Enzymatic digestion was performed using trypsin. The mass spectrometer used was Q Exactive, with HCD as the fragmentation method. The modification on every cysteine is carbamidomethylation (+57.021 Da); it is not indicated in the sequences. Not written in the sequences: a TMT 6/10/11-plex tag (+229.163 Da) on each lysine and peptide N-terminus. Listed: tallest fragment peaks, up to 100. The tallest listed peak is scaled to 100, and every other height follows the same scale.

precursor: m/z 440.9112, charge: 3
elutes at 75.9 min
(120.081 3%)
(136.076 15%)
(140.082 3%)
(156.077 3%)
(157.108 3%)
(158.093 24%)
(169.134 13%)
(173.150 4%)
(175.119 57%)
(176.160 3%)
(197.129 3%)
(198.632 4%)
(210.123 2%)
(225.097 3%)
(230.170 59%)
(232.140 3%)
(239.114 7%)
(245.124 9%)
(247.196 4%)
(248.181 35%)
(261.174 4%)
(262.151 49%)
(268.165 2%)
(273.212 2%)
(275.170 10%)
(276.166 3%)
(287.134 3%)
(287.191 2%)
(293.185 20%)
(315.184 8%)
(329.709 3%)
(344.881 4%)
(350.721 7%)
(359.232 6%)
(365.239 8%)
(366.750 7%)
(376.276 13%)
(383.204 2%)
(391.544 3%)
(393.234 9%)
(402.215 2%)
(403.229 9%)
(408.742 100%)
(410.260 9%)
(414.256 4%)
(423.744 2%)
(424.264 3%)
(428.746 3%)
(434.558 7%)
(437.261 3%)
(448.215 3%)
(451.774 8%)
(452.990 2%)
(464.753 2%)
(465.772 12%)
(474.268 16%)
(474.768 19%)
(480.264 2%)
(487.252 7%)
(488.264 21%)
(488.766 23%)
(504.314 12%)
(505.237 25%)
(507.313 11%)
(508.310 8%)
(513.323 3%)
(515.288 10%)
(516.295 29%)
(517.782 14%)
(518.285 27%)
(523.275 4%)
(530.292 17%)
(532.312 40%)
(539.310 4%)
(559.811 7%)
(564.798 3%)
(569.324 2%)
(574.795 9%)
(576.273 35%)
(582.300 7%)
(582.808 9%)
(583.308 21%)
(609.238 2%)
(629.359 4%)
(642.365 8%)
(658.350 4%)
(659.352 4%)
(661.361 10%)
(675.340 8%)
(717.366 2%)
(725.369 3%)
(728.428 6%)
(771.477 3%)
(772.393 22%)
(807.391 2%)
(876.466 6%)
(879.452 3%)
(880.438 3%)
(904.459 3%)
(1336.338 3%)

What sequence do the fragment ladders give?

A precursor at m/z 440.9112 with charge 3+ means a neutral mass of 1319.712 Da.

With water plus a proton (19.018) as the starting point, the y ladder from the C-terminus reads:
y1 175.119: +156.101 = R
y2 262.151: +87.032 = S
y? 448.215: +186.064 = a gap that fits W, or A + D, or E + G (order open)
y? 505.237: +57.022 = G
y? 576.273: +71.036 = A
y? 675.340: +99.067 = V
y? 772.393: +97.053 = P
End of the y ladder to MH+: 548.33 = a gap that fits R + Y, after taking off the terminal +229.16 (order open)

The steps fix {548.33}PVAG{186.064}SR, where a mass stands for residues that they leave open.

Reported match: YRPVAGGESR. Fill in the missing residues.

548.33 = [+229.1629]-YR (calculated 548.327)
186.064 = GE (calculated 186.064)
Calculated mass 1319.715 Da; observed 1319.712 Da.

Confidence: very high, 99%
Annotation: 136.076: imm Y, 157.108: y1-H2O, 158.093: y1-NH3, 169.134: internal PV-CO, 175.119: y1, 197.129: internal PV, 230.170: intact tag, 245.124: y2-NH3, 262.151: y2, 268.165: internal PVA, 275.170: b2++, 315.184: b3-NH3++, 365.239: a1, 393.234: b1, 424.264: internal RPVA, 428.746: b6-NH3++, 437.261: b6++, 448.215: y4, 464.753: y9++, 465.772: b7++, 505.237: y5, 530.292: b8++, 532.312: b2-NH3, 564.798: b9-H2O++, 576.273: y6, 629.359: b3-NH3, 675.340: y7, 728.428: b4-NH3, 772.393: y8